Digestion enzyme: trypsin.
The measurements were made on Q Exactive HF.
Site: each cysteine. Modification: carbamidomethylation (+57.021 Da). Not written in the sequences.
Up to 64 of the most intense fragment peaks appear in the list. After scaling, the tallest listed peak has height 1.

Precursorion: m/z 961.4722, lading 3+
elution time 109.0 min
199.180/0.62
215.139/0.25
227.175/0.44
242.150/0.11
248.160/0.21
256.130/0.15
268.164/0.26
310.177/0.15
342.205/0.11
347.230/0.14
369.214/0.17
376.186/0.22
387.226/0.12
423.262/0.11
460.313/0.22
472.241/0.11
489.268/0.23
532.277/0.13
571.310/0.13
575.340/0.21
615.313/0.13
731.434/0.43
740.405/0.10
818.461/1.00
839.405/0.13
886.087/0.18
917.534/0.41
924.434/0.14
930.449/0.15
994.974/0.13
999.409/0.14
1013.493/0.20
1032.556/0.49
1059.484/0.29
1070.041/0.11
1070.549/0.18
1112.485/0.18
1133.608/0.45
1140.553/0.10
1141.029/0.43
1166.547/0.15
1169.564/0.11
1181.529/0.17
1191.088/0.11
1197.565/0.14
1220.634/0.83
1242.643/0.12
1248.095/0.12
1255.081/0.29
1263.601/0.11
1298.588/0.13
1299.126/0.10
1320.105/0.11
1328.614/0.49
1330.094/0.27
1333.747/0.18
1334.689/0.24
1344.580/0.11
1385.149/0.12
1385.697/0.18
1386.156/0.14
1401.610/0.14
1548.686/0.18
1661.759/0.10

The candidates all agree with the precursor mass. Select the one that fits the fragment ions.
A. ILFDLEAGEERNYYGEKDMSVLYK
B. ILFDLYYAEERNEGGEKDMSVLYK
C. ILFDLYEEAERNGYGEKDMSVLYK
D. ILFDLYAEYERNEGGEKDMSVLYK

C fits best.

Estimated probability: 0.99
Assigned peaks:
| m/z | ion |
|---|---|
| 199.180 | a2 |
| 1328.614 | y22^2+ |
| 227.175 | b2 |
| 1141.029 | y19^2+ |
| 1255.081 | y21^2+ |
| 1059.484 | y18^2+ |
| 489.268 | b4 |
| 376.186 | int. LFD |
| 930.449 | y16^2+ |
| 310.177 | y2 |
| 1197.565 | y20^2+ |
| 994.974 | y17^2+ |
| 1385.149 | y23^2+ |
| 1169.564 | y10 |
| 423.262 | y3 |
| 1320.105 | y22-NH3^2+ |
| 740.405 | y6 |
Another precursor seems to contribute: LTATYTGDDKDYGFLSTDVSGVDLVTK [z=3] - b2 215.139, y2 248.160, y3 347.230, b4 387.226, y4 460.313, y5 575.340, y7 731.434, y8 818.461, y9 917.534, y10 1032.556, y11 1133.608, b11 1181.529, y12 1220.634, b13 1401.610, b14 1548.686, b15 1661.759